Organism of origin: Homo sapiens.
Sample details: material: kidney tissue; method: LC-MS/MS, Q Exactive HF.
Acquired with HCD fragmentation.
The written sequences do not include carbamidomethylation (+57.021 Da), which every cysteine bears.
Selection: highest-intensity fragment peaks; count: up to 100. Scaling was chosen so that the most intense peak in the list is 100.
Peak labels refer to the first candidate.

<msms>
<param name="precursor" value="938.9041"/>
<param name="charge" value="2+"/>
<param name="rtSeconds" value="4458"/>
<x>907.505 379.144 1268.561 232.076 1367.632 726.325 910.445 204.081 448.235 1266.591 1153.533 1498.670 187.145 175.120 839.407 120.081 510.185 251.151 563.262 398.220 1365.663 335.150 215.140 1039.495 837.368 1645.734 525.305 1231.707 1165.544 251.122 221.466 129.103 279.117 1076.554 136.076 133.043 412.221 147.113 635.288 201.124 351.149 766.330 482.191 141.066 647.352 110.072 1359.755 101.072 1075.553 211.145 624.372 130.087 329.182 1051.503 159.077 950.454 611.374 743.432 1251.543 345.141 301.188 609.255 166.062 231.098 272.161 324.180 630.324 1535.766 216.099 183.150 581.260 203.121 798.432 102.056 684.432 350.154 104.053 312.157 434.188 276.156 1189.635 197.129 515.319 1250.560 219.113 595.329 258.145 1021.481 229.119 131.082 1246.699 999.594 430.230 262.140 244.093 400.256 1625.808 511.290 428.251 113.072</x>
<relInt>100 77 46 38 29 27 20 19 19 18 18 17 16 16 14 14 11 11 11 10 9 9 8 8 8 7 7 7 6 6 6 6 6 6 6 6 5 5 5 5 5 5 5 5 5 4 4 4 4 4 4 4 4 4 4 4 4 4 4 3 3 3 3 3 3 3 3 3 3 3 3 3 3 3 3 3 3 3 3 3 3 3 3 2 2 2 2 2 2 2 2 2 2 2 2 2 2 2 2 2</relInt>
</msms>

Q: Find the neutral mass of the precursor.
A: 1875.794 Da, found by subtracting 1.00728 from the m/z and multiplying the difference by 2.

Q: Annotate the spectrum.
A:
102.056 → immonium E
104.053 → immonium M
120.081 → immonium F
133.043 → a1
136.076 → immonium Y
175.120 → y1
201.124 → int. DI-CO
204.081 → a2
216.099 → int. NE-CO
219.113 → int. AF
229.119 → int. DI
232.076 → b2
244.093 → int. NE
251.122 → int. FM-CO
279.117 → int. FM
335.150 → y2
350.154 → int. AFM
351.149 → a3
379.144 → b3
448.235 → y3
482.191 → a4
510.185 → b4
563.262 → y4
581.260 → a5
609.255 → b5
726.325 → y5
839.407 → y6
910.445 → y7
1021.481 → y8-H2O
1039.495 → y8
1153.533 → y9
1250.560 → y10-H2O
1251.543 → y10-NH3
1268.561 → y10
1367.632 → y11
1498.670 → y12
1645.734 → y13

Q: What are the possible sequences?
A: CAFMVDNEAIYDICR, probability 0.99

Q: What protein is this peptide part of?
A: Tubulin alpha-1A chain (TUBA1A, Q71U36), residues 200 to 214; number of other genes with the same peptide: 7.

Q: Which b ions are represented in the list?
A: b2, b3, b4 and b5.

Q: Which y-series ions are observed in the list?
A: y1, y2, y3, y4, y5, y6, y7, y8, y9, y10, y11, y12 and y13.

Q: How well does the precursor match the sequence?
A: theoretical_mz=938.9050; error=-0.9 ppm.